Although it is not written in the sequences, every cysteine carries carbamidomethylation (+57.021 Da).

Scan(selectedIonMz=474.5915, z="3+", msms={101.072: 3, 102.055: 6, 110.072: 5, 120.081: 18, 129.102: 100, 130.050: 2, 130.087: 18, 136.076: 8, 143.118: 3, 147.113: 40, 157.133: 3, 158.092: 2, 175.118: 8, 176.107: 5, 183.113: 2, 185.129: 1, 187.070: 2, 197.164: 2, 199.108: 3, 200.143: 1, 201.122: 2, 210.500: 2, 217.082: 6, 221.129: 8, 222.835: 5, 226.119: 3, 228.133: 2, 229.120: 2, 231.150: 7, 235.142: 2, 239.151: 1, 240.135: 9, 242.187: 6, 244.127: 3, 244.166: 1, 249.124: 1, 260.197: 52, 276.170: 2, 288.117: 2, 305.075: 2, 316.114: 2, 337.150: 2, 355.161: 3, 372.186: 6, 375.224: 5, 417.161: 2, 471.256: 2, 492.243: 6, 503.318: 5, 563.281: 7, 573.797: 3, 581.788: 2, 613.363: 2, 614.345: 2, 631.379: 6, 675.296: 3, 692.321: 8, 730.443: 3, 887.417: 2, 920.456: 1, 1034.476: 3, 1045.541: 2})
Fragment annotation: [(147.113, "y1+"), (260.197, "y2+"), (375.224, "y3+"), (503.318, "y4+"), (631.379, "y5+"), (730.443, "y6+"), (1045.541, "y9+"), (573.797, "y10++"), (276.170, "b2+"), (492.243, "b4+"), (563.281, "b5+"), (692.321, "b6+"), (581.788, "b10++"), (129.102, "y1-H2O+"), (130.087, "y1-NH3+"), (242.187, "y2-H2O+"), (613.363, "y5-H2O+"), (614.345, "y5-NH3+"), (675.296, "b6-NH3+"), (187.070, "internal-DA"), (201.122, "internal-EV-CO"), (217.082, "internal-TD"), (221.129, "internal-FT-CO"), (228.133, "internal-VQ"), (229.120, "internal-EV"), (244.127, "internal-KD"), (249.124, "internal-FT"), (288.117, "internal-TDA"), (316.114, "internal-DAE"), (372.186, "internal-QKD"), (417.161, "internal-TDAE"), (471.256, "internal-VQKD"), (101.072, "Q immonium"), (102.055, "E immonium"), (120.081, "F immonium")]
ID: KFTDAEVQKDIK
How sure: 0.99
Also possible: none
Molecular formula: C63H104N16O21
Share of listed intensity explained: 79%
Cleavages seen: 10 of 11
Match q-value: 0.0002
Protein match: Iron-sulfur cluster biogenesis chaperone, mitochondrial (BJF96_g2420, A0A2J8CSB9)
Neutral mass: 1420.753 Da

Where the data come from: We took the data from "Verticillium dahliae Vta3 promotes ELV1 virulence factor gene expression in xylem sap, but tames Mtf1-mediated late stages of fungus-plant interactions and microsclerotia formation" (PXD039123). Biological source: Verticillium dahliae JR2. Experimental condition: strain: JR2; material: mycelium; medium: potato dextrose medium; time: 5 days growth; extract: GFP-Trap pull-down eluate. Cleaved with trypsin. Instrument for these spectra: Q Exactive HF. Fragment peaks have been charge-reduced to 1+ wherever their charge could be determined.